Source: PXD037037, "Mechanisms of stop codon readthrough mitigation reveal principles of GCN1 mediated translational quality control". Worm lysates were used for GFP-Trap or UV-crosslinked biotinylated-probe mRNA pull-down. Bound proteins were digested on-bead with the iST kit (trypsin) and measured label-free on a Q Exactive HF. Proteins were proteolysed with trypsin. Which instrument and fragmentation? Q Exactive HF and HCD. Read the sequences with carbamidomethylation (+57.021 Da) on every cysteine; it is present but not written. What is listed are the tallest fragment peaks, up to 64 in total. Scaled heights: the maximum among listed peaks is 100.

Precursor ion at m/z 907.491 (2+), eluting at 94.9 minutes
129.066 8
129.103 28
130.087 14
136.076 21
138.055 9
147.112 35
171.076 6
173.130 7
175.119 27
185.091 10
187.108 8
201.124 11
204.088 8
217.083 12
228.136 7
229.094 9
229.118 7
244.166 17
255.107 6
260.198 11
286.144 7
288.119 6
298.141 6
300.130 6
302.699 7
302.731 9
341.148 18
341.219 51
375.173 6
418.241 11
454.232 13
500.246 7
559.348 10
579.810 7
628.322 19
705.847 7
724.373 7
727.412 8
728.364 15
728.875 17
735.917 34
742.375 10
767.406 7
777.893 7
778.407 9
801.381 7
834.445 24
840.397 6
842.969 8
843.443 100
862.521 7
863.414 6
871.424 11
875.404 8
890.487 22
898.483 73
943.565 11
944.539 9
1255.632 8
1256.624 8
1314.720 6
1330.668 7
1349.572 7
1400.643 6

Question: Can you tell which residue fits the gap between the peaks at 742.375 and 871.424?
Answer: The difference is 129.049, which corresponds to glutamate (E), residue mass 129.043.

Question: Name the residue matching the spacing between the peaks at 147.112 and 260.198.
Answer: Subtraction gives 113.086, which matches the residue mass of leucine or isoleucine (L/I) (113.084).

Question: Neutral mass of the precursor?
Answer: By the relation M = (m/z − 1.00728) × 2, M is 1812.967 Da.

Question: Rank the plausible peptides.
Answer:
- EVDRLEELRDAEVLK, 99%

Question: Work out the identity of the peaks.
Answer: y1-H2O 129.103, y1-NH3 130.087, y1 147.112, a2 201.124, b2 229.118, y2 260.198, b4 500.246, y5 559.348, b10^2+ 628.322, b6-H2O 724.373, y12-NH3^2+ 727.412, b12^2+ 728.364, y12^2+ 735.917, b6 742.375, b13^2+ 777.893, b14^2+ 834.445, y14^2+ 842.969, b7 871.424, precursor-H2O^2+ 898.483, y8 943.565, b10 1255.632, y11 1314.720

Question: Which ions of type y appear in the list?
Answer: y1, y2, y5, y8, y11, y12 and y14.

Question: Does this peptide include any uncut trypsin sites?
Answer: No cut occurred after R4 and R9, so the count is 2.

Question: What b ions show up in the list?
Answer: b2, b4, b6, b7, b10, b12, b13 and b14.